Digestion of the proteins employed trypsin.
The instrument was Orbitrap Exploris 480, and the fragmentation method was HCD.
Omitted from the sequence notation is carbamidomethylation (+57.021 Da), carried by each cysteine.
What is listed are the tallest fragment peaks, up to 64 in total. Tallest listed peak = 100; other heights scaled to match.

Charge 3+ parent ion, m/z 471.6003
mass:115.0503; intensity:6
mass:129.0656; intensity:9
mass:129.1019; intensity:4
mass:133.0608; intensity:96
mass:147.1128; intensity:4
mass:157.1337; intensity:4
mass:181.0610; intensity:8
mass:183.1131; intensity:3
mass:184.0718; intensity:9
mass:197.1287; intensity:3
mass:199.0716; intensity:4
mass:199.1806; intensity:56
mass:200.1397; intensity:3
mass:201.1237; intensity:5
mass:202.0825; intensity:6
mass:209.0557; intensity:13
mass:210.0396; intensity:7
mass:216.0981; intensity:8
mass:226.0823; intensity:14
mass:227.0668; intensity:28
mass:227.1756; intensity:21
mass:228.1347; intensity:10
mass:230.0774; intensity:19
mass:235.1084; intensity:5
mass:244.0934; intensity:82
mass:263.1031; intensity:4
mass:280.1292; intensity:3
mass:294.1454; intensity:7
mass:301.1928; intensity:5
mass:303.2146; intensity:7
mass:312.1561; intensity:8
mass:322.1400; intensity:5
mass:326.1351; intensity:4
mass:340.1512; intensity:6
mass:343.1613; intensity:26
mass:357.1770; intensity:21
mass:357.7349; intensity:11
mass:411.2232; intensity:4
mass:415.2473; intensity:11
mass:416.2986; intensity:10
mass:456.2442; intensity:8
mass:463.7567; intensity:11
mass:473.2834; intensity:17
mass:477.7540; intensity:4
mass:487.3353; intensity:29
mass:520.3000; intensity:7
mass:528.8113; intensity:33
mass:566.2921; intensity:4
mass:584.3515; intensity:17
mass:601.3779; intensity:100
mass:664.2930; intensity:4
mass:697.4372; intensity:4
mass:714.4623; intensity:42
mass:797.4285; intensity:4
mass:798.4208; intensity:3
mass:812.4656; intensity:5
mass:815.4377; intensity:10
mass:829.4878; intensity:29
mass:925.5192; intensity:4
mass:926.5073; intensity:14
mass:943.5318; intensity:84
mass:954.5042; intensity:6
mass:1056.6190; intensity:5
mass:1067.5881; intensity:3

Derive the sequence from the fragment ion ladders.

The uncharged mass of the precursor at m/z 471.6003 (3+) is 1411.779 Da.

y series | from C-terminus | start H2O + H+ (19.018):
y1 147.1128: +128.0950 = K
y2 303.2146: +156.1018 = R
y3 416.2986: +113.0840 = L/I
y4 487.3353: +71.0367 = A
y5 601.3779: +114.0426 = N
y6 714.4623: +113.0844 = L/I
y7 829.4878: +115.0255 = D
y8 943.5318: +114.0440 = N
y9 1056.6190: +113.0872 = L/I
From the last y ion up to MH+: 356.17 = a gap that this step does not resolve

b ladder (N-terminus first), start = proton (1.007):
b2 244.0934: +243.0861 = a gap, perhaps D + Q, or E + N, or G + W
b3 357.1770: +113.0836 = L/I

Together the steps give [243.0861 Da]LLNDLNALRK, with each open stretch written as its mass. L stands for leucine or isoleucine, which have the same mass.

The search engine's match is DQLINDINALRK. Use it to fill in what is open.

243.0861: DQ, 243.086 by calculation
Whole peptide: calculated 1411.778 Da, measured 1411.779.

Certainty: very strong
Peaks accounted for: 601.3779 (y5) | 943.5318 (y8) | 244.0934 (b2) | 199.1806 (int(LI-CO)) | 714.4623 (y6) | 528.8113 (y9²⁺) | 487.3353 (y4) | 829.4878 (y7) | 227.0668 (b2-NH3) | 343.1613 (int(IND)) | 357.1770 (b3) | 227.1756 (int(LI)) | 230.0774 (int(ND)) | 584.3515 (y5-NH3) | 926.5073 (y8-NH3) | 226.0823 (b2-H2O) | 357.7349 (y6²⁺) | 463.7567 (y8-NH3²⁺) | 415.2473 (y7²⁺) | 416.2986 (y3) | 228.1347 (int(IN)) | 216.0981 (a2) | 456.2442 (int(LIND)) | 520.3000 (y9-NH3²⁺) | 303.2146 (y2) | 202.0825 (int(ND-CO)) | 340.1512 (b3-NH3) | 301.1928 (y5²⁺) | 1056.6190 (y9) | 812.4656 (y7-NH3) | 697.4372 (y6-NH3) | 147.1128 (y1) | 925.5192 (y8-H2O) | 566.2921 (b5-H2O) | 129.1019 (y1-H2O) | 200.1397 (y3-NH3²⁺)